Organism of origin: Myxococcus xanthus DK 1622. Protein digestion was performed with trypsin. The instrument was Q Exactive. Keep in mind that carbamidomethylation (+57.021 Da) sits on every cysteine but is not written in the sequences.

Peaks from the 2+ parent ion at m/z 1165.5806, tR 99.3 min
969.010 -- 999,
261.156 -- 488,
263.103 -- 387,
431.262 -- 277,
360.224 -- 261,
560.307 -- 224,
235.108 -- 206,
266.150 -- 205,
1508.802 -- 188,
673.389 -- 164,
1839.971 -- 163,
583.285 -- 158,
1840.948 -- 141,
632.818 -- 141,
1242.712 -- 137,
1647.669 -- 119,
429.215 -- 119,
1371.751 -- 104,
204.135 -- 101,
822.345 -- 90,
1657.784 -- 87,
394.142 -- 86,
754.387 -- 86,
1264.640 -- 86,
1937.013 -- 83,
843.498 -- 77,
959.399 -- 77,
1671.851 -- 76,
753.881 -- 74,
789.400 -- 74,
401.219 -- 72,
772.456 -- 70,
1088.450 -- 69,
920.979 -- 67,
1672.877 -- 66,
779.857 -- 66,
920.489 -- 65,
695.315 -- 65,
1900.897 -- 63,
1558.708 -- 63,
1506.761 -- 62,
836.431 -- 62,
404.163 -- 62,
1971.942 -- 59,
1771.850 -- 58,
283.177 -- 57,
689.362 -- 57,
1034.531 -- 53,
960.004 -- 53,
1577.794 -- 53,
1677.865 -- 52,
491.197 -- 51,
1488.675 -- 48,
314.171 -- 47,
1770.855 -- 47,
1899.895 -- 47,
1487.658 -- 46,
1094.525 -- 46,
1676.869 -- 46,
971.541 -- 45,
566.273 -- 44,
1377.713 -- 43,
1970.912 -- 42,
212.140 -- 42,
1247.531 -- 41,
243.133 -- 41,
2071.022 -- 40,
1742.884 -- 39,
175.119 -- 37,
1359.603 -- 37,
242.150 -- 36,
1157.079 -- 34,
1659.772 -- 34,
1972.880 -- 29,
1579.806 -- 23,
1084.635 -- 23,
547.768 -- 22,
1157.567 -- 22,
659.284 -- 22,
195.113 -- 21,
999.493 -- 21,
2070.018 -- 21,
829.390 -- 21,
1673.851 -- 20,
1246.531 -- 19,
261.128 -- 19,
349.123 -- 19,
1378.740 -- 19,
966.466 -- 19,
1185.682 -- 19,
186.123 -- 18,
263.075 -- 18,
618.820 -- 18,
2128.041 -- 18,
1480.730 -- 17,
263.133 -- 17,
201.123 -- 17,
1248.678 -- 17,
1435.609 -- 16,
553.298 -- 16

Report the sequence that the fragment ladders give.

Given a precursor m/z of 1165.5806 and a charge of 2+, the neutral mass equals 2329.147 Da.

Series: y; read from: C-terminus; start: water plus a proton (19.018):
y2 204.135: +185.117 = a gap consistent with G + K
y3 261.156: +57.021 = G
y4 360.224: +99.068 = V
y5 431.262: +71.038 = A
y6 560.307: +129.045 = E
y7 673.389: +113.082 = L/I
y8 772.456: +99.067 = V
y9 843.498: +71.042 = A
y10 971.541: +128.043 = Q
y11 1084.635: +113.094 = L/I
y12 1185.682: +101.047 = T
y13 1242.712: +57.030 = G
y14 1371.751: +129.039 = E
y15 1508.802: +137.051 = H
y16 1671.851: +163.049 = Y
y17 1742.884: +71.033 = A
Whole peptide (MH+) minus the last y ion: 587.27 = an unresolved gap

b-ion series, N-terminus onward, starting at 1.007 (a proton):
b2 263.103: +262.096 = a gap consistent with D + F, or M + M
b3 394.142: +131.039 = M
b4 491.197: +97.055 = P
b6 659.284: +168.087 = a gap consistent with A + P
b7 822.345: +163.061 = Y
b8 959.399: +137.054 = H
b9 1088.450: +129.051 = E
b11 1246.531: +158.081 = a gap consistent with A + S, or G + T
b12 1359.603: +113.072 = L/I
b13 1487.658: +128.055 = Q
b14 1558.708: +71.050 = A
b15 1657.784: +99.076 = V
b16 1770.855: +113.071 = L/I
b17 1899.895: +129.040 = E
b19 2070.018: +170.123 = a gap consistent with A + V, or G + L/I
Mass difference, last b ion to MH+ minus H2O: 242.13 = a gap consistent with E + L/I, or K + N

Across the two ladders, b 491.197 to the complement of y 1742.884: 97.08 = P

From these steps alone: [gap 262.096]MPPAYHEGTLQAVLEAVG[gap 185.117]. Read L as L or I.

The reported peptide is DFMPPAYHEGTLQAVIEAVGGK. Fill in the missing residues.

DF accounts for the 262.096 gap (calc. 262.095).
GK accounts for the 185.117 gap (calc. 185.116).
Whole peptide: calculated 2329.141 Da, measured 2329.147.

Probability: 0.99
Marked peaks: y2-H2O 186.123; PP internal 195.113; y2 204.135; a2 235.108; LQ internal 242.150; IE internal 243.133; y3 261.156; b2 263.103; PPA internal 266.150; IEA internal 314.171; y4 360.224; b3 394.142; PPAY internal 429.215; y5 431.262; b4 491.197; y6 560.307; PPAYH internal 566.273; b6 659.284; y7 673.389; PPAYHE internal 695.315; y8 772.456; b14 2+ 779.857; b7 822.345; b15 2+ 829.390; y16 2+ 836.431; y9 843.498; y18 2+ 920.489; b8 959.399; y19-H2O 2+ 960.004; y19 2+ 969.010; y10 971.541; y20 2+ 1034.531; y11 1084.635; b9 1088.450; precursor-NH3 2+ 1157.079; y12 1185.682; y13 1242.712; b11 1246.531; b12 1359.603; y14 1371.751; b13 1487.658; y15 1508.802; b14 1558.708; b15 1657.784; y16 1671.851; y17 1742.884; b16 1770.855; b16 isotope 1771.850; y18 1839.971; b17 1899.895; b17 isotope 1900.897; y19 1937.013; b18 1970.912; b19 2070.018; b19 isotope 2071.022